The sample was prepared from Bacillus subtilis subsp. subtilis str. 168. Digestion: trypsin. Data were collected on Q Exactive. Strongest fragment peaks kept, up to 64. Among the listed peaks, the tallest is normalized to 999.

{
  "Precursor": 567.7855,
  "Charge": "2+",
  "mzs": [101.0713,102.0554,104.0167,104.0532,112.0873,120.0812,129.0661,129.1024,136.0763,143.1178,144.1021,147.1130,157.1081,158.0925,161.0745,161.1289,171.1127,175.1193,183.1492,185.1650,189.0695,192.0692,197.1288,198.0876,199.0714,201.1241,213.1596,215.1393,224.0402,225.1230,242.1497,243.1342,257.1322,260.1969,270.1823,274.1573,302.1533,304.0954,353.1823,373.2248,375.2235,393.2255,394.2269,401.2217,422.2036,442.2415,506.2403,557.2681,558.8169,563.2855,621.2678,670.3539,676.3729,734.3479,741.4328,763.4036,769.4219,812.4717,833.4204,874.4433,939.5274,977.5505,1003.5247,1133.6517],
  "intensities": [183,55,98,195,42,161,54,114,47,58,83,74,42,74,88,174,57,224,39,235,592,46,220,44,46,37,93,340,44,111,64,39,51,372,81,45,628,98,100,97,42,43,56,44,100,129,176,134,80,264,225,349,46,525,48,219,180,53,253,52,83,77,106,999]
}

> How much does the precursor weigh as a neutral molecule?
Using (m/z − 1.00728) × 2, the mass is 1133.556 Da.

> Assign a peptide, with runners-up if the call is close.
MGLVLDM[+15.9949]SPR, firm

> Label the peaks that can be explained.
302.1533: b3; 189.0695: b2; 734.3479: y6; 670.3539: y6-CH4SO; 833.4204: y7; 621.2678: y5; 175.1193: y1; 104.0532: M immonium; 769.4219: y7-CH4SO; 506.2403: y4; 557.2681: y5-CH4SO; 442.2415: y4-CH4SO; 1003.5247: y9; 373.2248: a4; 161.0745: a2; 939.5274: y9-CH4SO; 270.1823: GLV internal; 158.0925: y1-NH3; 274.1573: a3; 401.2217: b4; 157.1081: y1-H2O; 112.0873: R-NH3 immonium

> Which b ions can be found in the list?
b2, b3 and b4.